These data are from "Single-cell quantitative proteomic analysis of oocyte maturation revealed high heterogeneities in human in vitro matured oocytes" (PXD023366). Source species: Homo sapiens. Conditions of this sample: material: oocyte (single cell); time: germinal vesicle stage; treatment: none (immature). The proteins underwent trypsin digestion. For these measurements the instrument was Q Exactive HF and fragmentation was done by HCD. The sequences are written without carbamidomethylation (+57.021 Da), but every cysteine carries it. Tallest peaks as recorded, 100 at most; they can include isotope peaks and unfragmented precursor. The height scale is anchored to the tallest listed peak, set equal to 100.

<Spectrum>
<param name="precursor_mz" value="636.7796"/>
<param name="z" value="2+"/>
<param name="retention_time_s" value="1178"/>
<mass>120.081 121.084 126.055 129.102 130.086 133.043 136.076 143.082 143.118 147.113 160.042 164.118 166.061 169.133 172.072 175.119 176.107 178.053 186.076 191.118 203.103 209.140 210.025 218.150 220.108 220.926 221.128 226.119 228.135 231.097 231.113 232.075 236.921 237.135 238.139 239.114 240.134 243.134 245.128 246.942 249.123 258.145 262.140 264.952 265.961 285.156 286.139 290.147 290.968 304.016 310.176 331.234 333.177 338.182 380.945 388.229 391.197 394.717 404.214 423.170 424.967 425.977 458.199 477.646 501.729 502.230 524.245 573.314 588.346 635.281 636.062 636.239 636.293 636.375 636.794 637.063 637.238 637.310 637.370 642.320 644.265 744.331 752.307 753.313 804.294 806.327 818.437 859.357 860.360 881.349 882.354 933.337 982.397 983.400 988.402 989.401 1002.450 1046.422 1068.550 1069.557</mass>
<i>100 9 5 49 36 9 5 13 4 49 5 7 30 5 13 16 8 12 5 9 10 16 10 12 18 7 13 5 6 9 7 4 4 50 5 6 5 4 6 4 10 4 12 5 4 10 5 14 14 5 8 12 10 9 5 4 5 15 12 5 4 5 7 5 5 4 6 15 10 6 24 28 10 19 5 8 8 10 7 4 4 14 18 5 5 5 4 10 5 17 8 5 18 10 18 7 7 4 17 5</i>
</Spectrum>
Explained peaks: y1 (175.12) | y2 (338.18) | y4 (524.25) | y6 (744.33) | y7 (859.36) | y8 (988.40) | b2 (172.07) | b3 (285.16) | b8 (806.33) | Y immonium (136.08) | y7 M+1 (860.36) | y8 M+1 (989.40)
Candidate sequences: {"NGLEDGYGEYR": 0.90}
Modifications: none; Formula: C54H77N15O21; Bonds covered: 8 of 10; Neutral mass: 1271.545 Da